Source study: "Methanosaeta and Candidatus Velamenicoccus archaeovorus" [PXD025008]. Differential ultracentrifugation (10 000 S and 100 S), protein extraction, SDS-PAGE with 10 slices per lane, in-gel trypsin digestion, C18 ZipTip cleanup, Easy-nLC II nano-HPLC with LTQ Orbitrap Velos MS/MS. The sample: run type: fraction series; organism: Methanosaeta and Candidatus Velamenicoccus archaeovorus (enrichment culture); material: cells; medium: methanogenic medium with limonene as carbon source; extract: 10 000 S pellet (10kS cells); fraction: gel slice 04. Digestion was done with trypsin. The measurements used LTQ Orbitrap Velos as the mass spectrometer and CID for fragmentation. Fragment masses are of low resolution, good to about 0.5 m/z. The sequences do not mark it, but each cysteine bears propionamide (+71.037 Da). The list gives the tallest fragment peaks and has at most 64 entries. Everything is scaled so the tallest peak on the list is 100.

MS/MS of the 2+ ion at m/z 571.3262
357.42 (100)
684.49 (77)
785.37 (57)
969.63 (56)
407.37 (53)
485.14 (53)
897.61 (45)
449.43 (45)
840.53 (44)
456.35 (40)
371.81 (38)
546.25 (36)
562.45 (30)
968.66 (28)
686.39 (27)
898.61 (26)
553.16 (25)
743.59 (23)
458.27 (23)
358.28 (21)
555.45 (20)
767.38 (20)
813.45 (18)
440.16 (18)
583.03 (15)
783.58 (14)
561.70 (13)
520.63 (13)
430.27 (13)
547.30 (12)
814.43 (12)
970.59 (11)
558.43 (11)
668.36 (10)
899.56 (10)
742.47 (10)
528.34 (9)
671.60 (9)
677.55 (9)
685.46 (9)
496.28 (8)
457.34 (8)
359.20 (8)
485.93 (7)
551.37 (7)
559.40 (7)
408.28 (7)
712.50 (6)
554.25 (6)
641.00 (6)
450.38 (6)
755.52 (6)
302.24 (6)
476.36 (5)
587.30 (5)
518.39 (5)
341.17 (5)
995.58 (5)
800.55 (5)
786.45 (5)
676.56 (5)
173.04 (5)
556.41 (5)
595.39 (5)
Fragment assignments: y3 (357.42); y4 (456.35); y5 (555.45); y6 (684.49); y7 (783.58); y8 (840.53); y9 (969.63); y9²⁺ (485.14); b2 (173.04); b3 (302.24); b4 (359.20); b5 (458.27); b6 (587.30); b7 (686.39); b8 (785.37); b10 (995.58); y9-H2O²⁺ (476.36); b4-H2O (341.17); b7-H2O (668.36); b8-H2O (767.38); a5 (430.27); p-H2O²⁺ (562.45); y3 M+1 (358.28); y4 M+1 (457.34); y5 M+1 (556.41); y6 M+1 (685.46); b8 M+1 (786.45); y9 M+1 (970.59)
Sequences that fit: {"TAEGVEVVPLK": 0.99}
Modified residues: none
Theoretical neutral mass: 1140.6390 Da
Precursor mass error: -1.0 ppm
Intensity explained: 55%
Backbone bonds with an ion: 8 of 10
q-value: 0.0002
Observed mass: 1140.638 Da
Stretches of unproven order: T1-A2, P9-L10